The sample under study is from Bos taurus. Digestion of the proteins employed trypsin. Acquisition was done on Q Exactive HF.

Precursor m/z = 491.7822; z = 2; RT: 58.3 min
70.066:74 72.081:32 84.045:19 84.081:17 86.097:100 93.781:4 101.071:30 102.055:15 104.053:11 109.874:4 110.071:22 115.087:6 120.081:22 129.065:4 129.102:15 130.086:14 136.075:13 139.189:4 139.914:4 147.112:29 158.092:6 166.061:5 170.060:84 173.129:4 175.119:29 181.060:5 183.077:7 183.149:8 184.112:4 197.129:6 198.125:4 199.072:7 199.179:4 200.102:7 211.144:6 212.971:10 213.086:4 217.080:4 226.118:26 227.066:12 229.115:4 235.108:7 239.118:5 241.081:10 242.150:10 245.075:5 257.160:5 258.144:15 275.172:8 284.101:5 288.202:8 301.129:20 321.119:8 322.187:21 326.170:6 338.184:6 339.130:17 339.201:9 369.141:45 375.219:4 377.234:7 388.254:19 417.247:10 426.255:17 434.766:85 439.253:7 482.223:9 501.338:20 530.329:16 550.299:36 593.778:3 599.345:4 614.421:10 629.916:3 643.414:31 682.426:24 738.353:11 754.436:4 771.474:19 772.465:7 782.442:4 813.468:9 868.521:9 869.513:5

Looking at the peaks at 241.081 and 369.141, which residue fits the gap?
gap=128.060; residue=glutamine (Q); residue mass=128.059

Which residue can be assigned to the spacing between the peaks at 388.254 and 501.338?
Here the gap is 113.084, a match for leucine or isoleucine (L/I) with its residue mass of 113.084.

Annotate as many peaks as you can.
- 147.112: y1
- 275.172: y2
- 388.254: y3
- 501.338: y4
- 614.421: y5
- 241.081: b2
- 369.141: b3
- 482.223: b4
- 129.102: y1-H2O
- 130.086: y1-NH3
- 257.160: y2-H2O
- 258.144: y2-NH3
- 84.045: a1
- 213.086: a2
- 84.081: immonium K-NH3
- 86.097: immonium L/I
- 101.071: immonium Q
- 102.055: immonium E

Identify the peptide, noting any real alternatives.
[Gln->pyro-Glu]-QEQLLLQK (0.99)

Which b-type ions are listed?
b2, b3 and b4.

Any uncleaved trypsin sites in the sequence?
None present.